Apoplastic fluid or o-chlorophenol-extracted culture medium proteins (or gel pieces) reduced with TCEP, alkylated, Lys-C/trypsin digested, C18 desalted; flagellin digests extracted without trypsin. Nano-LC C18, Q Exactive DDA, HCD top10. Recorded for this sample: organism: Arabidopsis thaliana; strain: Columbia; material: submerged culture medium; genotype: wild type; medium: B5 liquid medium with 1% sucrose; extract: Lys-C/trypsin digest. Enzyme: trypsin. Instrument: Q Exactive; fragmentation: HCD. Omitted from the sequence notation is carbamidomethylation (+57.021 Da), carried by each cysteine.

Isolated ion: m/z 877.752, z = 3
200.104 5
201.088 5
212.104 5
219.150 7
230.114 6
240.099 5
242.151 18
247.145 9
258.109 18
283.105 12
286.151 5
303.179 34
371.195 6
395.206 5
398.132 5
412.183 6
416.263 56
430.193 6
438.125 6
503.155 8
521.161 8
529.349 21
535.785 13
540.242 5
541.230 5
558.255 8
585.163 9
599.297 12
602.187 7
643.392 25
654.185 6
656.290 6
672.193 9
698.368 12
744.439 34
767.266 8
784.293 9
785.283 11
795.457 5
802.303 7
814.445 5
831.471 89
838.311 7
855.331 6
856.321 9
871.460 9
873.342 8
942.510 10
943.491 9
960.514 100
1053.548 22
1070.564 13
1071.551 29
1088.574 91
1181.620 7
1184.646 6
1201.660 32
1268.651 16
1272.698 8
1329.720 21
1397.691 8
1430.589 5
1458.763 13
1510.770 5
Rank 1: NAN[Ammonia-loss]DGM[Oxidation]SLAQTAEGALQESTNILQR, very weak; else N[Ammonia-loss]ANDGM[Oxidation]SLAQTAEGALQESTNILQR, very weak
Peaks accounted for (best match):
960.514,y8
1088.574,y9
831.471,y7
416.263,y3
744.439,y6
303.179,y2
1201.660,y10
1071.551,y9-NH3
643.392,y5
1329.720,y12
529.349,y4
242.151,int LQ
258.109,int QE
535.785,y9-H2O 2+
1458.763,y13
1070.564,y9-H2O
283.105,b3
785.283,b8-NH3
942.510,y8-H2O
672.193,b7-NH3
943.491,y8-NH3
856.321,b9-NH3
585.163,b6-NH3
784.293,b8-H2O
1272.698,y11
873.342,b9
602.187,b6
802.303,b8
371.195,int LQE
430.193,int QTAE
855.331,b9-H2O
230.114,int QT
438.125,b5-NH3
814.445,y7-NH3
212.104,int QT-H2O
398.132,b4
201.088,int AE
200.104,int AQ
240.099,int QE-H2O
1430.589,b15
286.151,y2-NH3